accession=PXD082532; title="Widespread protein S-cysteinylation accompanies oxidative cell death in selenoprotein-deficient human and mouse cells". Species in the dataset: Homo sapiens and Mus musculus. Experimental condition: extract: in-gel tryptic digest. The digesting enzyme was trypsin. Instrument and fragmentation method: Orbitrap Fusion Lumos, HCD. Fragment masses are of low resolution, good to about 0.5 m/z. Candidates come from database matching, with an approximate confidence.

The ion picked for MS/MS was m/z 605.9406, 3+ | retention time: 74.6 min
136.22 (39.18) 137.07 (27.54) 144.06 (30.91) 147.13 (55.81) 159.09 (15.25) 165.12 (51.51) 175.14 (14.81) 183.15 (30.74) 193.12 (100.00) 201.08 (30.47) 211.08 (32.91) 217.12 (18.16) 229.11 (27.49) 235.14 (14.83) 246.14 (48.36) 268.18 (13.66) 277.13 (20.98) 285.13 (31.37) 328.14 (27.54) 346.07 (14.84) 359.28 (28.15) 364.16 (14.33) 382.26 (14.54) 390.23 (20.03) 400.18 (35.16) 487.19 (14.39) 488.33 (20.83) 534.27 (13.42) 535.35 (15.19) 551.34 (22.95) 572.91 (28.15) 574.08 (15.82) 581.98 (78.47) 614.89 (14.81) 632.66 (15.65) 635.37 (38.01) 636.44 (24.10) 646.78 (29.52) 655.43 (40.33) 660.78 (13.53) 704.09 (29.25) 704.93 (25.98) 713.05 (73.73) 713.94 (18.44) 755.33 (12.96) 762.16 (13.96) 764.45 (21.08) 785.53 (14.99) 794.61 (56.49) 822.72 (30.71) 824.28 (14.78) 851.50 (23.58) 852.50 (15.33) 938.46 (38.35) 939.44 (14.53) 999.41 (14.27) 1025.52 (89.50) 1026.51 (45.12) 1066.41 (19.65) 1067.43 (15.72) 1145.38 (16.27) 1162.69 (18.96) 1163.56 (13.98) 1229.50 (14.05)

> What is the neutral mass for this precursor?
Applying (m/z − 1.00728) × 3 yields 1814.800 Da.

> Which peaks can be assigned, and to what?
147.13 -> y1 +K | 246.14 -> y2 +V | 359.28 -> y3 +I | 488.33 -> y4 +E | 635.37 -> y5 +F | 764.45 -> y6 +E | 851.50 -> y7 +S | 938.46 -> y8 +S | 1025.52 -> y9 +S | 1162.69 -> y10 +H | 581.98 -> y10++ | 655.43 -> y11++ +F | 713.05 -> y12++ +D | 794.61 -> y13++ +Y | 822.72 -> y14++ +G | 229.11 -> b2 +(+42.01)-EG | 572.91 -> y10-H2O++ | 211.08 -> b2-H2O | 144.06 -> a1 | 201.08 -> a2 | 364.16 -> a3 | 785.53 -> y13-H2O++ or b13++ | 136.22 -> immonium Y | 852.50 -> y7 13C | 939.44 -> y8 13C | 1026.51 -> y9 13C | 1163.56 -> y10 13C

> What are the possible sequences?
- (+42.01)-EGYDFHSSSEFEIVK (highly likely, 85%)

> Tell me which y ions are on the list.
y1, y2, y3, y4, y5, y6, y7, y8, y9, y10, y11, y12, y13 and y14.